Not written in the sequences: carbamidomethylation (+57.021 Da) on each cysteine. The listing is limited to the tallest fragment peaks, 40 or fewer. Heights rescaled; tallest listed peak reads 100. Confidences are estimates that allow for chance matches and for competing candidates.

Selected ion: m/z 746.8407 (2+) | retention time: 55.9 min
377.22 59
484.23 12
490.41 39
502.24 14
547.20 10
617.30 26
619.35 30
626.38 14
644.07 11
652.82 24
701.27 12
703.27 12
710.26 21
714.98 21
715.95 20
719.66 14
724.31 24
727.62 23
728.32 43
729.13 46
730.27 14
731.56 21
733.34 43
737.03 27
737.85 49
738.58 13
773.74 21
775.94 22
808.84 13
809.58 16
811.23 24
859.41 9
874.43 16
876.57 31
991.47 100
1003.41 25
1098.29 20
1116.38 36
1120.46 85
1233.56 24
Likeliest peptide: TSALEDQEEISDR (99%)
Modifications: none
Chemical formula: C59H97N17O28
Precursor error: -1.4 ppm
Share of listed intensity explained: 54%
Bond coverage: 8 of 12
Protein: Protein BNI1 (BNI1, P41832)
Neutral mass: 1491.667 Da
Ion assignments: y3 at 377.22 | b5-18 at 484.23 | y4 at 490.41 | b5 at 502.24 | b6 at 617.30 | y5 at 619.35 | y11^2 at 652.82 | b7-17 at 728.32 | prec-18^2 at 737.85 | y7-17 at 859.41 | b8 at 874.43 | y7 at 876.57 | y8 at 991.47 | b9 at 1003.41 | y9 at 1120.46 | y10 at 1233.56

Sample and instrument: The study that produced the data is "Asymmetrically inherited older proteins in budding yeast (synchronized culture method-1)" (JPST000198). Taxonomy: Saccharomyces cerevisiae. Conditions of this sample: material: daughter cells; treatment: alpha-factor synchronization; time: one cell cycle after G1 release; fraction: fraction 1. Digest: trypsin. The instrument in this experiment was LTQ Orbitrap. The fragment scans are low resolution (about ±0.5 m/z).